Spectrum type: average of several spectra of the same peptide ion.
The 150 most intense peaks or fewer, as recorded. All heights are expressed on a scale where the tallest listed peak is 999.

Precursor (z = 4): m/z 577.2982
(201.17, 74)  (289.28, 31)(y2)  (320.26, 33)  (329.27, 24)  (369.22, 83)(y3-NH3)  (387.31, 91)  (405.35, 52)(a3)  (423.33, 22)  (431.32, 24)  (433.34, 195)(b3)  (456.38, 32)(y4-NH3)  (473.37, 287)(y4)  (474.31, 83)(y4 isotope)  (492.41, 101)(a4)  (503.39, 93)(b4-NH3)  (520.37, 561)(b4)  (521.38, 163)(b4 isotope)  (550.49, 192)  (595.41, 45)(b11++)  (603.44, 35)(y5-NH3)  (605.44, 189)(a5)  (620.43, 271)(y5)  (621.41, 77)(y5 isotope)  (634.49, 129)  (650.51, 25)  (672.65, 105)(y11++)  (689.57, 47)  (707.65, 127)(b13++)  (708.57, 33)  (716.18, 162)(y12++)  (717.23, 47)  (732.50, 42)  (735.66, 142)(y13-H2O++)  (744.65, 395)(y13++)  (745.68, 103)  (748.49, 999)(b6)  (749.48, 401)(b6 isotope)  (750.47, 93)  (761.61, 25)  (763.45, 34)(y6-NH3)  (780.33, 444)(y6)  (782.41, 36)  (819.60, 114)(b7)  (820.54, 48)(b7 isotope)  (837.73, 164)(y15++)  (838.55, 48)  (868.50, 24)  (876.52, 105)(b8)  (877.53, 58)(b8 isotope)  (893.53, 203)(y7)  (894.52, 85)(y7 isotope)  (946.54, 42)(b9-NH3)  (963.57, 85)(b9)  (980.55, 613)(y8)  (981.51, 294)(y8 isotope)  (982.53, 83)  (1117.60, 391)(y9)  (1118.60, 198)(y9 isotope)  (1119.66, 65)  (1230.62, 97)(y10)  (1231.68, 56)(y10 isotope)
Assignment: RLYSLDAGSIIHSLC(cam)FSPNR
Match probability: 0.99
Competing matches: none found
Modifications: carbamidomethylation on C15
Backbone bonds with an ion: 15 of 19

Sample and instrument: Species sampled: Zea mays. Frag. method: HCD. Fragment m/z values are accurate only to about 0.5.